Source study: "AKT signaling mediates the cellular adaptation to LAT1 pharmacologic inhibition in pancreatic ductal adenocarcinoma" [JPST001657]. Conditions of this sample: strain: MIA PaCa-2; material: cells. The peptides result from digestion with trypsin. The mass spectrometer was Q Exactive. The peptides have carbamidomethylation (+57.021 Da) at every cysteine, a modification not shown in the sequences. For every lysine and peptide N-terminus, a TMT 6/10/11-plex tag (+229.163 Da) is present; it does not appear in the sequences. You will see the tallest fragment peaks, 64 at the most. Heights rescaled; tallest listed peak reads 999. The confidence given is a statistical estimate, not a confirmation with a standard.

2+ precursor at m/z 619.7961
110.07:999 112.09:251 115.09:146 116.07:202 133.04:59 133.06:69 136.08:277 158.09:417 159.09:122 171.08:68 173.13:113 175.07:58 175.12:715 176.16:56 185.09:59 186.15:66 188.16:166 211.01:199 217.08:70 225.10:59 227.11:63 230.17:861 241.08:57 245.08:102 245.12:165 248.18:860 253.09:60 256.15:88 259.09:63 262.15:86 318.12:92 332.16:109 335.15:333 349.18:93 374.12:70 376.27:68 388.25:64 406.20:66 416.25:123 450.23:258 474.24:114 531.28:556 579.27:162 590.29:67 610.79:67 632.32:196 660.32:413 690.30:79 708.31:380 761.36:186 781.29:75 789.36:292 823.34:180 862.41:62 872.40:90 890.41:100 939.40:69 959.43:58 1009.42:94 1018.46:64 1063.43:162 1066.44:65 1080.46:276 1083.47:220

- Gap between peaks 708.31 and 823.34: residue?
  The residue mass of aspartate (D) is 115.03, which matches the gap of 115.03.

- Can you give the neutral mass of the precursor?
  Result 1237.578 Da; calc: (m/z − 1.00728) × 2.

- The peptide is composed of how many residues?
  8 amino acid residues.

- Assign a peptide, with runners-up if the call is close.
  #1 WDEETSSR | 99%

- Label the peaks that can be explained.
  230.17 is intact tag, 175.12 is y1, 531.28 is b2, 158.09 is y1-NH3, 660.32 is b3, 708.31 is y6, 789.36 is b4, 450.23 is y4, 112.09 is imm R-NH3, 632.32 is a3, 761.36 is a4, 823.34 is y7, 245.12 is y2-NH3, 579.27 is y5, 416.25 is b1, 159.09 is imm W, 332.16 is y3-NH3, 890.41 is b5, 349.18 is y3, 872.40 is b5-H2O, 262.15 is y2, 690.30 is y6-H2O, 374.12 is int. DEE, 610.79 is precursor-H2O++, 388.25 is a1, 862.41 is a5, 959.43 is b6-H2O

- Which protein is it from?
  1-phosphatidylinositol 4,5-bisphosphate phosphodiesterase beta-3 (PLCB3, Q01970), residues 31 to 38.

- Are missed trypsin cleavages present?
  No site was missed.

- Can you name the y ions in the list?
  y1, y2, y3, y4, y5, y6 and y7.